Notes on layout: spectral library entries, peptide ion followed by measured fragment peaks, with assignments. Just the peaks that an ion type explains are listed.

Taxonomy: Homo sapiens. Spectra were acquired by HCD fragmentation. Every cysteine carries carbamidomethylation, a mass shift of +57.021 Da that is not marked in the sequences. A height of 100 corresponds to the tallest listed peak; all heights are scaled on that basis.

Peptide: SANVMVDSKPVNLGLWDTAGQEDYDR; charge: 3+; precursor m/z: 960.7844
214.118 17 internal NV
216.134 8 internal SK
231.115 7 internal VM
273.119 76 b3
290.146 6 y2
311.171 15 internal PVN
344.192 35 a4
372.187 42 b4
424.253 8 internal PVNL
433.171 7 y7-NH3 2+
453.208 39 y3
475.232 6 a5
486.200 6 b5-NH3
503.225 17 b5
568.235 17 y4
697.279 20 y5
825.335 15 y6
882.351 100 y7
953.393 45 y8
1054.441 80 y9
1082.503 8 y19 2+
1152.441 7 y10-NH3
1169.464 72 y10
1255.084 7 y22 2+
1355.540 58 y11
1468.640 7 y12
1525.625 35 y13
1638.756 6 y14
1948.886 35 y17
How sure: almost certain

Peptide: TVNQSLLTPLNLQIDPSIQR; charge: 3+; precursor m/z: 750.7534
173.129 20 a2
175.119 5 y1
183.149 8 internal PL-CO
200.140 5 internal LN-CO
201.124 11 b2
211.144 6 internal PL
228.135 4 internal LN
242.150 5 internal LQ
243.109 9 internal NQ
300.677 6 y5 2+
303.177 3 y2
315.165 3 b3
325.187 19 internal PLN
425.212 4 b4-H2O
438.272 8 internal PLNL
443.226 3 b4
469.758 3 y8-H2O 2+
503.294 3 y4
566.332 4 internal PLNLQ
582.334 8 y5-H2O
600.347 100 y5
625.335 2 b6-H2O
715.375 16 y6
739.402 3 b7-NH3
828.458 16 y7
839.458 4 b8-H2O
857.472 3 b8
939.497 5 y8-NH3
956.515 13 y8
1069.598 5 y9
1183.645 4 y10
1393.776 3 y12
How sure: almost certain

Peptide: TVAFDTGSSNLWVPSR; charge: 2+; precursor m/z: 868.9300
120.081 8 imm(F)
157.097 1 internal PS-CO
158.092 2 y1-NH3
171.112 1 internal VA
173.128 35 a2
175.119 19 y1
185.092 2 internal PS
191.118 5 internal AF-CO
201.123 27 b2
219.112 4 internal AF
254.149 1 b3-H2O
262.150 1 y2
263.104 1 internal FD
272.160 14 b3
284.162 1 internal VPS
334.139 5 internal AFD
341.192 9 y3-H2O
342.177 8 y3-NH3
359.203 100 y3
364.149 1 internal FDT
458.272 32 y4
644.351 15 y5
757.434 5 y6
871.480 6 y7
958.506 5 y8
1045.536 6 y9
1102.562 13 y10
1203.609 12 y11
1318.632 8 y12
1465.699 4 y13
1536.728 1 y14
How sure: almost certain